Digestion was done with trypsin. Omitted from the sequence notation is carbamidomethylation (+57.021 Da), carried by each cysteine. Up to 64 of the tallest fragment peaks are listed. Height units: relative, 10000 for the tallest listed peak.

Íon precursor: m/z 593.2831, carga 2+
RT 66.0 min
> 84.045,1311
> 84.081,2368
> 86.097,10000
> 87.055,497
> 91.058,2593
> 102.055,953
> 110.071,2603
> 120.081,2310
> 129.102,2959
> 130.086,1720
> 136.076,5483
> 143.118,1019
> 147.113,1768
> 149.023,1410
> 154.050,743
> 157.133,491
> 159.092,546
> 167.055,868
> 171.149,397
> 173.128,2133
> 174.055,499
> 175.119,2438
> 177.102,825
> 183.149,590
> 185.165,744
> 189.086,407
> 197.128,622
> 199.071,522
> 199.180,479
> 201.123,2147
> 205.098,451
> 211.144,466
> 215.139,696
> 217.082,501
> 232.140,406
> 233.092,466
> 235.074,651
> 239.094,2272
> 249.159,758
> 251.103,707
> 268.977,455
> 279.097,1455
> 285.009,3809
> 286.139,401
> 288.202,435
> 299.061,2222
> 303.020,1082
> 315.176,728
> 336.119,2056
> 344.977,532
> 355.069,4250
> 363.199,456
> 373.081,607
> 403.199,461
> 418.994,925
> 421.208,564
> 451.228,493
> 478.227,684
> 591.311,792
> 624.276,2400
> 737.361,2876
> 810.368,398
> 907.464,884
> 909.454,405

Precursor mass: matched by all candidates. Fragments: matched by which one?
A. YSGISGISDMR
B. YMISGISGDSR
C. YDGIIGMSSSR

Choice C, YDGIIGMSSSR. The matched b and y ions number 3 for A, 1 for B and 6 for C.

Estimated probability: 0.99
Ions assigned: L/I immonium 86.097, Y immonium 136.076, y7 737.361, y1 175.119, y6 624.276, b3 336.119, b2 279.097, y9 907.464, a2 251.103, int. DGI 286.139